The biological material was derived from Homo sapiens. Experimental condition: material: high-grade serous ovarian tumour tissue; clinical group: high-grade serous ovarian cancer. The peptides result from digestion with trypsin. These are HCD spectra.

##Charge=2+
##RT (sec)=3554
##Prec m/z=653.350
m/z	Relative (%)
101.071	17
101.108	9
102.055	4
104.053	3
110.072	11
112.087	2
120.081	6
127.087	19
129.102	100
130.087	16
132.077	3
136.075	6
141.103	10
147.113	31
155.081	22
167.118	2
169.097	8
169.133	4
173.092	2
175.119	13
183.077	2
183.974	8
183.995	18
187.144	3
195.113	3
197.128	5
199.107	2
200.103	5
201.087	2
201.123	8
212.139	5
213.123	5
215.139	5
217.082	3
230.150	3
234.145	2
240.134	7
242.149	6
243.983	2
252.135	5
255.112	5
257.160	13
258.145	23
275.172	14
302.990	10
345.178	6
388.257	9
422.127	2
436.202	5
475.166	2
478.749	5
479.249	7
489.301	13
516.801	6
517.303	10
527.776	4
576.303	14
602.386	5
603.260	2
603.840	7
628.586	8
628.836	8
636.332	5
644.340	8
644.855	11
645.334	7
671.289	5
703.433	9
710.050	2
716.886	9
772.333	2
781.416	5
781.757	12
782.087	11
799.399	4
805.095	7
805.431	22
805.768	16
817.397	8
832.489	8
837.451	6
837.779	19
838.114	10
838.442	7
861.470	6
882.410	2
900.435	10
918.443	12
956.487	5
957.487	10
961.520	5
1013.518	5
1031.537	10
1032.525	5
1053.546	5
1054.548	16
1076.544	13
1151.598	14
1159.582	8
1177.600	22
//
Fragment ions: 101.071 [imm(Q)], 101.108 [a1], 102.055 [imm(E)], 129.102 [y1-H2O], 130.087 [y1-NH3], 147.113 [y1], 212.139 [b2-H2O], 213.123 [b2-NH3], 230.150 [b2], 257.160 [y2-H2O], 258.145 [y2-NH3], 275.172 [y2], 345.178 [b3], 388.257 [y3], 475.166 [internal TDEE], 489.301 [y4], 602.386 [y5], 603.260 [b5], 644.340 [parent-H2O 2+], 703.433 [y6], 817.397 [b7], 832.489 [y7], 900.435 [b8-H2O], 918.443 [b8], 961.520 [y8], 1013.518 [b9-H2O], 1031.537 [b9], 1076.544 [y9], 1159.582 [b10], 1177.600 [y10]
Match: KTDEETLTLQK
Confidence in the match: very high
Chemical formula: C55H96N14O22
Calculated mass: 1304.6824 Da
Bonds covered: 10 of 10
Protein: Scavenger receptor class A member 3 (SCARA3, Q6AZY7)
Location: 240-250
Species: Homo sapiens
Neutral mass: 1304.685 Da
Order not fixed by the main ion series: none